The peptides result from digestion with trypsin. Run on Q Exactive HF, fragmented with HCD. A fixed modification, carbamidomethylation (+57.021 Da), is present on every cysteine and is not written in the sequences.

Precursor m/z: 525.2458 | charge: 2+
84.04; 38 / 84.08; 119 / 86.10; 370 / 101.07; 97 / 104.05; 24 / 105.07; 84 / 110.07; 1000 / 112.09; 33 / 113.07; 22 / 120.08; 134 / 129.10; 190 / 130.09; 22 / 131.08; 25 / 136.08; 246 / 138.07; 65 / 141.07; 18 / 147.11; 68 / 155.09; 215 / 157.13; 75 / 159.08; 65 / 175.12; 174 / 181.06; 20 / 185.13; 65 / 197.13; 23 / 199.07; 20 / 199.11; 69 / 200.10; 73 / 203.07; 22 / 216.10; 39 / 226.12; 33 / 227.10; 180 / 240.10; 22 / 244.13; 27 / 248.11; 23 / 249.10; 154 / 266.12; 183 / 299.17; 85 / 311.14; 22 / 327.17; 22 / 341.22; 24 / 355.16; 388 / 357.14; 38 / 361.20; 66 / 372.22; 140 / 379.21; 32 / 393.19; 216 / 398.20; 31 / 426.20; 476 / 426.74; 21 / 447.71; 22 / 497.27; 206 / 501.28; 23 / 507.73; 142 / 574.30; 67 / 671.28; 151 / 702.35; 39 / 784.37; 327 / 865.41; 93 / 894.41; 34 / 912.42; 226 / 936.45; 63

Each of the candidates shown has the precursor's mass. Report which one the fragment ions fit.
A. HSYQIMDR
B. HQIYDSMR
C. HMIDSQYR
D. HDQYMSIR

B = HQIYDSMR. Matching the b and y ions to the spectrum gives 2 for A, 7 for B, 2 for C and 2 for D.

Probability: 99%
Fragment annotation:
mz,ion
175.12,y1
393.19,y3
671.28,y5
784.37,y6
912.42,y7
266.12,b2
379.21,b3
894.41,y7-H2O
447.71,y7-H2O++
248.11,b2-H2O
249.10,b2-NH3
361.20,b3-H2O
203.07,DS internal
84.04,Q-NH3 immonium
86.10,L/I immonium
101.07,Q immonium
104.05,M immonium
110.07,H immonium
112.09,R-NH3 immonium
136.08,Y immonium
Likely interfering peptide: IAYQNGEVR (2+), giving b2 185.13, y5 574.30, y6 702.35, y7 865.41, y8 936.45